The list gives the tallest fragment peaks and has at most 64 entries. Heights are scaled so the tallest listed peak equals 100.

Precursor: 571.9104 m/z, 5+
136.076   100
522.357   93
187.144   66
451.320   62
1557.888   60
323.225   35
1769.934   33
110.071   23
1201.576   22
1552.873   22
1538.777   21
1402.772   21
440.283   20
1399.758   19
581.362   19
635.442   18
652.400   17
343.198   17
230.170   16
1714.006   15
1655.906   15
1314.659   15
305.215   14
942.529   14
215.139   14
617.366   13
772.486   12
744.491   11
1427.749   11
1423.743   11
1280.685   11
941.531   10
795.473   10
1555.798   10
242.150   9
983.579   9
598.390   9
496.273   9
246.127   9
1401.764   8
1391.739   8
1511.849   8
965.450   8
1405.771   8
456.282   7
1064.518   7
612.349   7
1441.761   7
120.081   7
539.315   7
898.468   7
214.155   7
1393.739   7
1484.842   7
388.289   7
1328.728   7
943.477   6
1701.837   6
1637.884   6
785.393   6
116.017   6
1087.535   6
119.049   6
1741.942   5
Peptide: [TMTpro]-TLQIIHVSEADSGNYQC[Carbamidomethyl]IAK[TMTpro]
Certainty: high, 90%
Calculated monoisotopic mass: 2854.5144 Da | Matched intensity: 36% | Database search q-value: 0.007 | Stretches of unproven order: T1-D11, S12-G13, Y15-Q16
Identified fragments:
- Y immonium, 136.076
- y2, 522.357
- y1, 451.320
- b14, 1769.934
- H immonium, 110.071
- y3, 635.442
- b13, 1655.906
- cleaved tag, 305.215
- y4, 795.473
- b11, 1511.849
- b13-18, 1637.884
- a14, 1741.942

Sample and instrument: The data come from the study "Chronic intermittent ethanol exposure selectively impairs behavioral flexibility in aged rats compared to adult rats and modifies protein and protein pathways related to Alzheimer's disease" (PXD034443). The sample was prepared from Rattus norvegicus. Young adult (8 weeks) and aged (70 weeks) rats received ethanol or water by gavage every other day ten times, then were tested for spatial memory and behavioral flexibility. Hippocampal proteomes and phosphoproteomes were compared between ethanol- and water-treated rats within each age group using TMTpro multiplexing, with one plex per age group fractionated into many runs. Conditions of this sample: material: hippocampus; time: young adult (8 weeks old at start); tmt mix: ethanol gavage and water gavage rats; fraction: 5. The peptides result from digestion with trypsin. The mass spectrometer was Q Exactive HF.